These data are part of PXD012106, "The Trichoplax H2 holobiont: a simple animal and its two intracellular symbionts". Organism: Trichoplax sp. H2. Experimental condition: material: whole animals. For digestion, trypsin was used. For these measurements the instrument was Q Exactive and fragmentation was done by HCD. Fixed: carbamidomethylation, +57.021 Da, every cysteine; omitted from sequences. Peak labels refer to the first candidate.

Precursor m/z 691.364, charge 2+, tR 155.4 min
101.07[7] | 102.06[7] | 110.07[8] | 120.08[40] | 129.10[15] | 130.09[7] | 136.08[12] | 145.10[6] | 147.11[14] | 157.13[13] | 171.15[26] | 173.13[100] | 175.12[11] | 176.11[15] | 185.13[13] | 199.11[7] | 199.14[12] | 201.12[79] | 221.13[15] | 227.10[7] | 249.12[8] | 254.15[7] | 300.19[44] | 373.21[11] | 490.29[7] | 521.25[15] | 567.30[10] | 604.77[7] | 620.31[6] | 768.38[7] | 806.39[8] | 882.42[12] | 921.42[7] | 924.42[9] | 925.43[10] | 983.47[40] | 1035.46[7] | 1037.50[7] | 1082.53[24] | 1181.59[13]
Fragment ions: {"y1 +K": 147.11, "y4 +ETI": 490.29, "y6 +YD": 768.38, "y7 +N": 882.42, "y8 +T": 983.47, "y9 +V": 1082.53, "y10 +V": 1181.59, "b2 +SI": 201.12, "b3 +V": 300.19, "y1-H2O": 129.10, "y1-NH3": 130.09, "a2": 173.13, "internal VV-CO": 171.15, "internal VV": 199.14, "Imm-E": 102.06, "Imm-Y": 136.08}
Peptide call: SIVVTNYDETIK (prob. 0.99)
Mods: none | Formula: C61H100N14O22 | Theoretical neutral mass: 1380.7137 Da | Intensity explained: 62% | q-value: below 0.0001 | Protein: 4-hydroxyphenylpyruvate dioxygenase (TRIADDRAFT_64341, B3SAN2) | Protein positions: 247-258 | Precursor neutral mass: 1380.713 Da
Probably co-isolated: FTM[Oxidation]VEDCHNDWVSCVR [z=3] - y1 175.12, b2 249.12, y4 521.25, y5 620.31, y6 806.39, y7 921.42